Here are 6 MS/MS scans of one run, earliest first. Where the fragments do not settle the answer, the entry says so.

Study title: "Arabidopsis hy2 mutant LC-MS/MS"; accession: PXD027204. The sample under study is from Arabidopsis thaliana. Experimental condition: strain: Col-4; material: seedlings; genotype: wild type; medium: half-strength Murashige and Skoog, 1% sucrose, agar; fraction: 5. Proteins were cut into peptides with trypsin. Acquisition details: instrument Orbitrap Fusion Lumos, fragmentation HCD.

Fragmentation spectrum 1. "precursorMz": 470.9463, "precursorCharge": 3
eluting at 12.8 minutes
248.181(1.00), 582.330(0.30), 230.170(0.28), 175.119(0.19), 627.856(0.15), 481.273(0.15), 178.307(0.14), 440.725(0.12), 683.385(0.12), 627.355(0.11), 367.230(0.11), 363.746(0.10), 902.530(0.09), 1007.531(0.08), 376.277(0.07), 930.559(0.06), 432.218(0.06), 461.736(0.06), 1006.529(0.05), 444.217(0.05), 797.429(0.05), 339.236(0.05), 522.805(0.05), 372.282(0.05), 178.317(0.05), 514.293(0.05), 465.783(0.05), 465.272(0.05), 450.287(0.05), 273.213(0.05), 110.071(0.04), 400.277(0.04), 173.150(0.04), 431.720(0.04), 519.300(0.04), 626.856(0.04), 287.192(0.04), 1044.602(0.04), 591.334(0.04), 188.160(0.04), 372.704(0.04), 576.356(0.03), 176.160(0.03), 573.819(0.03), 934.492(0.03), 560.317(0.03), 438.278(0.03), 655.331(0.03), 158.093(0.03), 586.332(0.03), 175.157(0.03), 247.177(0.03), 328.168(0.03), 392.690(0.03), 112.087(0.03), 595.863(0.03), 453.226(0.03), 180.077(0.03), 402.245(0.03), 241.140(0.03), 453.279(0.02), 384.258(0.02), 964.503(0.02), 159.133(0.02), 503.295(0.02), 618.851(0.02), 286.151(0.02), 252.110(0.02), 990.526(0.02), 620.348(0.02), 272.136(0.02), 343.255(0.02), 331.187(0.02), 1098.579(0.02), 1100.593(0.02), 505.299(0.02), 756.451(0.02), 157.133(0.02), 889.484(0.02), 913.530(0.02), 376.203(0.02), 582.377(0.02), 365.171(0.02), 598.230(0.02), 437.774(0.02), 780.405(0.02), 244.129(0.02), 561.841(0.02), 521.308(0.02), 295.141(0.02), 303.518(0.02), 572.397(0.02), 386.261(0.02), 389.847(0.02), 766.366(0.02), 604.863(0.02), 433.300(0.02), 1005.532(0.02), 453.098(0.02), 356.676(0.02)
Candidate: (tmt)-HFRPELLNR
How sure: leaning
Ion assignments: 110.071 is immonium H | 112.087 is immonium R-17 | 158.093 is y1-17 | 175.119 is y1 | 230.170 is whole tag | 272.136 is y2-17 | 339.236 is a1 | 367.230 is b1 | 402.245 is y3 | 465.272 is precursor-17^3+ | 505.299 is b6^2+ | 514.293 is b2 | 522.805 is y8^2+ | 561.841 is b7^2+ | 618.851 is b8^2+ | 627.355 is y5-17 | 1044.602 is y8

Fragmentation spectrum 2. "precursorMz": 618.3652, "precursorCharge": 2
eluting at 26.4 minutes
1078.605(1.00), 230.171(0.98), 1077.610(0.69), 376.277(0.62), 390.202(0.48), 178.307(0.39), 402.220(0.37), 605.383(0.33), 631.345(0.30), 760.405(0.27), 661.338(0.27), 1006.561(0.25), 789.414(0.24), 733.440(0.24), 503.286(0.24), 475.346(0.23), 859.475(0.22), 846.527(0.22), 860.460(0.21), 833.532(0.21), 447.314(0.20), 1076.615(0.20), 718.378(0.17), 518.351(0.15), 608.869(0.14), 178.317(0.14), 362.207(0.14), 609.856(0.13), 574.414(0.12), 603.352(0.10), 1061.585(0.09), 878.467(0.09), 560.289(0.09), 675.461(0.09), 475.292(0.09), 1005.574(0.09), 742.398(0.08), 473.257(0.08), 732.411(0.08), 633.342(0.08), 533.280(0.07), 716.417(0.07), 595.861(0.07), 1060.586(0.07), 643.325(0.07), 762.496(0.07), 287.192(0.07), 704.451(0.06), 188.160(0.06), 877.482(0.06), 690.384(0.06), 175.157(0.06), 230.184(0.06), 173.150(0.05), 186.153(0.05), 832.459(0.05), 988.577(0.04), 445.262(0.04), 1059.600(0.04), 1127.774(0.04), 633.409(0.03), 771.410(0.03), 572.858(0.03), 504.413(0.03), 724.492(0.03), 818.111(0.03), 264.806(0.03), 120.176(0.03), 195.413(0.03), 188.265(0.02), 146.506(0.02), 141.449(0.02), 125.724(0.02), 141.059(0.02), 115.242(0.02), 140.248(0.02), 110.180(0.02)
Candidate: (tmt)-C(cam)LQSAAK(tmt)
How sure: confident
Monoisotopic mass: 1234.7109 Da
Precursor error: +4.0 ppm
Bond coverage: 6 of 6
Residues the ladder does not order: none
Ion assignments: 230.171 is whole tag | 362.207 is a1 | 376.277 is y1 | 390.202 is b1 | 447.314 is y2 | 475.292 is a2 | 503.286 is b2 | 518.351 is y3 | 603.352 is a3 | 605.383 is y4 | 609.856 is precursor-17^2+ | 631.345 is b3 | 690.384 is a4 | 716.417 is y5-17 | 718.378 is b4 | 733.440 is y5 | 771.410 is b5-18 | 789.414 is b5 | 832.459 is a6 | 846.527 is y6 | 860.460 is b6
Probable co-eluting peptide: (tmt)-GDASTVVK(tmt) (2+, m/z 617.87): 402.220 is b2 | 473.257 is b3 | 475.346 is y2 | 560.289 is b4 | 574.414 is y3 | 661.338 is b5 | 675.461 is y4 | 760.405 is b6 | 762.496 is y5 | 833.532 is y6 | 859.475 is b7

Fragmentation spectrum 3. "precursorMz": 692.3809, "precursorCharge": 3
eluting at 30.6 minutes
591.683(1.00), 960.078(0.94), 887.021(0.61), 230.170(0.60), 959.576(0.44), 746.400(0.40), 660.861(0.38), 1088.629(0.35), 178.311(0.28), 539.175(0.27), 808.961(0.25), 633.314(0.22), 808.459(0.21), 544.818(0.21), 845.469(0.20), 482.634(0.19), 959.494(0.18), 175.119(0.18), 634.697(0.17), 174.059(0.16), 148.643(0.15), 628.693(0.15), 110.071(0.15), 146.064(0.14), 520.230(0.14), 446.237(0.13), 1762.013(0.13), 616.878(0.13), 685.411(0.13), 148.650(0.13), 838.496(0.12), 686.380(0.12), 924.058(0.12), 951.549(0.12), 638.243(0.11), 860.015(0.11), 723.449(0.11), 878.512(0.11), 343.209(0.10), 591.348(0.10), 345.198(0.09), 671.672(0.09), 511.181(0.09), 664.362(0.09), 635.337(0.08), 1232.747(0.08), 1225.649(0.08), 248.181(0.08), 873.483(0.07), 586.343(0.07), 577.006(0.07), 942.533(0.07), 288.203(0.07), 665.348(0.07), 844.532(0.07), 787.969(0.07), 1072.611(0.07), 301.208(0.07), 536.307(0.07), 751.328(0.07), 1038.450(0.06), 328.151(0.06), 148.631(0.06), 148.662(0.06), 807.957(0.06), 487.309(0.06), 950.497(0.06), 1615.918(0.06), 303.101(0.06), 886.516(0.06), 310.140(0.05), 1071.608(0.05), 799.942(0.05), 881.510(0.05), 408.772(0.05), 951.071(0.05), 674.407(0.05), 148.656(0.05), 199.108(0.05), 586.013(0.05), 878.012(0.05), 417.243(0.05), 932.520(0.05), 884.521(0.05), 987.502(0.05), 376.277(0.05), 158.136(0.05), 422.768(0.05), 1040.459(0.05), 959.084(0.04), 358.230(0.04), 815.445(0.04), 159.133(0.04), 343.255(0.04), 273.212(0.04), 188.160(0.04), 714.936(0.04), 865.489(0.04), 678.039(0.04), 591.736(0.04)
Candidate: (ac)-MEPTEK(tmt)PSTK(tmt)PSSR
How sure: confident
Monoisotopic mass: 2074.1134 Da
Precursor error: +3.6 ppm
Bond coverage: 8 of 13
Residues the ladder does not order: P7-K10, P11-S13
Ion assignments: 146.064 is a1 | 174.059 is b1 | 175.119 is y1 | 230.170 is whole tag | 303.101 is b2 | 310.140 is internal EPT-18 | 328.151 is internal EPT | 446.237 is y4 | 536.307 is y8-17^2+ | 544.818 is y8^2+ | 591.683 is y12^3+ | 634.697 is y13^3+ | 685.411 is internal PTEK(tmt) | 686.380 is precursor-18^3+ | 714.936 is y9-17^2+ | 723.449 is y9^2+ | 787.969 is y10^2+ | 815.445 is b10^2+ | 838.496 is y11^2+ | 878.012 is y12-18^2+ | 878.512 is y12-17^2+ | 887.021 is y12^2+ | 942.533 is y13-18^2+ | 951.549 is y13^2+ | 987.502 is b6 | 1071.608 is y8-17 | 1072.611 is y8-17 isotope | 1088.629 is y8

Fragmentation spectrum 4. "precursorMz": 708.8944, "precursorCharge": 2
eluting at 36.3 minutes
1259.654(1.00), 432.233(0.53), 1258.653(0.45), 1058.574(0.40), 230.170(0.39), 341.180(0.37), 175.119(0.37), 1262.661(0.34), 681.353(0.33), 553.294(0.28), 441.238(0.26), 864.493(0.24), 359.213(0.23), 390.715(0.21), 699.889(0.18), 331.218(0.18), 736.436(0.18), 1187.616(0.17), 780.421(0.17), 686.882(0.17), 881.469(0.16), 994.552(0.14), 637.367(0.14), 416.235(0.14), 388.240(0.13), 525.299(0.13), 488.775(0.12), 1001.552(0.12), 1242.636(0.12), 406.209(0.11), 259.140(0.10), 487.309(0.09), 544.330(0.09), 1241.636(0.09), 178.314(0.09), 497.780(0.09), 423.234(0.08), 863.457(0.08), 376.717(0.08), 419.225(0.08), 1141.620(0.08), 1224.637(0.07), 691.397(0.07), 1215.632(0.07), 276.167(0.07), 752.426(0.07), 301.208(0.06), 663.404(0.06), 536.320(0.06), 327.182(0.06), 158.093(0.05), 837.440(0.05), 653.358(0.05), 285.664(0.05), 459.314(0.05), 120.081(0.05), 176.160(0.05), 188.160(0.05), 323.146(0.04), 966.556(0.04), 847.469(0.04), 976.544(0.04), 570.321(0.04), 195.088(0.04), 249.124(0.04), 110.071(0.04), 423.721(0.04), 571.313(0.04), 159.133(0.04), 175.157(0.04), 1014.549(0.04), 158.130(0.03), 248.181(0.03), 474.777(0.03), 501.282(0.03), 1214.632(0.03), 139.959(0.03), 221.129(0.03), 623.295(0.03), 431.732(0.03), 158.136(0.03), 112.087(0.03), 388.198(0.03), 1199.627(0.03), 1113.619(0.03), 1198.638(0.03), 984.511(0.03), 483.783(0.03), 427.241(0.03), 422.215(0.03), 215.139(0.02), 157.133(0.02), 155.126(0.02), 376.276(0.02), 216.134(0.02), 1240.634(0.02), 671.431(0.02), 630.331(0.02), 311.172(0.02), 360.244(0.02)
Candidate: (tmt)-EGHQVTLFTR
How sure: confident
Monoisotopic mass: 1415.7724 Da
Precursor error: +1.3 ppm
Bond coverage: 9 of 9
Residues the ladder does not order: none
Ion assignments: 110.071 is immonium H | 112.087 is immonium R-17 | 120.081 is immonium F | 158.093 is y1-17 | 175.119 is y1 | 195.088 is internal GH | 215.139 is internal TL | 221.129 is internal FT-28 | 230.170 is whole tag | 249.124 is internal FT | 259.140 is y2-17 | 276.167 is y2 | 323.146 is internal GHQ | 331.218 is a1 | 359.213 is b1 | 388.240 is a2 | 390.715 is b5^2+ | 406.209 is y3-17 | 416.235 is b2 | 422.215 is internal GHQV | 423.234 is y3 | 432.233 is b6-18^2+ | 441.238 is b6^2+ | 488.775 is b7-18^2+ | 497.780 is b7^2+ | 501.282 is y8^2+ | 525.299 is a3 | 536.320 is y4 | 553.294 is b3 | 571.313 is b8^2+ | 637.367 is y5 | 653.358 is a4 | 681.353 is b4 | 699.889 is precursor-18^2+ | 736.436 is y6 | 752.426 is a5 | 780.421 is b5 | 847.469 is y7-17 | 863.457 is b6-18 | 864.493 is y7 | 881.469 is b6 | 966.556 is a7 | 976.544 is b7-18 | 994.552 is b7 | 1001.552 is y8 | 1058.574 is y9 | 1141.620 is b8

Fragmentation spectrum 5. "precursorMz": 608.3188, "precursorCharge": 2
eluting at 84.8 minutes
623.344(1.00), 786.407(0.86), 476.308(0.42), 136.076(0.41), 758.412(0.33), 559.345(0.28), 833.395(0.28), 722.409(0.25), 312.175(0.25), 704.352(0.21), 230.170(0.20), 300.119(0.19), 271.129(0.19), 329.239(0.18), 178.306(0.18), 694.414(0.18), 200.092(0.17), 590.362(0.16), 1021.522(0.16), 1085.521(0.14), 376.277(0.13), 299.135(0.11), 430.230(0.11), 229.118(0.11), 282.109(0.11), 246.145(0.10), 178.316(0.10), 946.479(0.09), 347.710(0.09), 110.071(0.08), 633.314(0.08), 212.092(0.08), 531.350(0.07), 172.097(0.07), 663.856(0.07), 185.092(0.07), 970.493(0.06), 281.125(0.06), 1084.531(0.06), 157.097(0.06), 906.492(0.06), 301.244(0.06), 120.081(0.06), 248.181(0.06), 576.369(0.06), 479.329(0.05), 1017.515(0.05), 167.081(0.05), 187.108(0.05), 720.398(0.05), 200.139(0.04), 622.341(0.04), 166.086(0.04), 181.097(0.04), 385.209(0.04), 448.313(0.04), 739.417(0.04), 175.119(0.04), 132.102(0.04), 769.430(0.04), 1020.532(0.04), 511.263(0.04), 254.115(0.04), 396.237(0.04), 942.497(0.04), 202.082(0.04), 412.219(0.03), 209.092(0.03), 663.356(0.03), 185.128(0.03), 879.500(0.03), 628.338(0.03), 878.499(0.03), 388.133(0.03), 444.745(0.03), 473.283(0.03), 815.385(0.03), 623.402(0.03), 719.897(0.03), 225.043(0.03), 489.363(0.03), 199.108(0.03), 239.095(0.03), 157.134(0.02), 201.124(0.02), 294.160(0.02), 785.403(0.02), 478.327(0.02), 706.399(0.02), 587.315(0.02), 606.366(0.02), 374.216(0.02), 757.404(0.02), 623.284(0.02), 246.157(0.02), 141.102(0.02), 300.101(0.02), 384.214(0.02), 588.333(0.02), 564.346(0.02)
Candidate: (tmt)-VFM(ox)YPSNI
How sure: confident
Monoisotopic mass: 1214.6208 Da
Precursor error: +1.8 ppm
Bond coverage: 6 of 7
Residues the ladder does not order: P5-S6
Ion assignments: 120.081 is immonium F | 132.102 is y1 | 136.076 is immonium Y | 229.118 is y2-17 | 230.170 is whole tag | 246.145 is y2 | 281.125 is internal PSN-18 | 299.135 is internal PSN | 301.244 is a1 | 329.239 is b1 | 412.219 is y4-18 | 430.230 is y4 | 448.313 is a2 | 476.308 is b2 | 559.345 is b3-64 | 623.344 is b3 | 722.409 is b4-64 | 758.412 is a4 | 786.407 is b4 | 906.492 is b6-64 | 942.497 is a6 | 970.493 is b6 | 1020.532 is b7-64 | 1084.531 is b7

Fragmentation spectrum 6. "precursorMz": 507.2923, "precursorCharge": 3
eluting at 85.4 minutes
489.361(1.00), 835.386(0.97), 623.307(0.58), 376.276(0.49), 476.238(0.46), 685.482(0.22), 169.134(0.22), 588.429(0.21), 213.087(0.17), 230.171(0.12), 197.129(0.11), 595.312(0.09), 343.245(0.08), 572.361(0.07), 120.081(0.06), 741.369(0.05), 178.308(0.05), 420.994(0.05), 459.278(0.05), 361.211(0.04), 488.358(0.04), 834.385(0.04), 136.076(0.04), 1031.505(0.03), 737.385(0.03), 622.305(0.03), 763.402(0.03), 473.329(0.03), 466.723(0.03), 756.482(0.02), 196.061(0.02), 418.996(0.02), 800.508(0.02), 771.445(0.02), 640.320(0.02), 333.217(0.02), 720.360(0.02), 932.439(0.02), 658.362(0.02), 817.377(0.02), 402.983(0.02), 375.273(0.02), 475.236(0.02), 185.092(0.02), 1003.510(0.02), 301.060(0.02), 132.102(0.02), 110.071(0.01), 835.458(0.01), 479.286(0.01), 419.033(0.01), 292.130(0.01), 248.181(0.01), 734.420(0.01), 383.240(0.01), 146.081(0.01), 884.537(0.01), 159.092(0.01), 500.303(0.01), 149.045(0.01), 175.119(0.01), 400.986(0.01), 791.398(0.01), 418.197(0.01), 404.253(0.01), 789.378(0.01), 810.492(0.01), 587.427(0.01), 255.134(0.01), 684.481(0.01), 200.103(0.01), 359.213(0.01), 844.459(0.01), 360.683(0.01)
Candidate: (tmt)-MDFPDPVIK(tmt)
How sure: confident
Monoisotopic mass: 1518.8522 Da
Precursor error: +1.9 ppm
Bond coverage: 8 of 8
Residues the ladder does not order: none
Ion assignments: 120.081 is immonium F | 169.134 is internal PV-28 | 185.092 is internal PD-28 | 197.129 is internal PV | 213.087 is internal PD | 230.171 is whole tag | 333.217 is a1 | 343.245 is y4^2+ | 361.211 is b1 | 376.276 is y1 | 476.238 is b2 | 489.361 is y2 | 588.429 is y3 | 595.312 is a3 | 623.307 is b3 | 685.482 is y4 | 720.360 is b4 | 800.508 is y5 | 817.377 is b5-18 | 835.386 is b5 | 932.439 is b6 | 1003.510 is a7 | 1031.505 is b7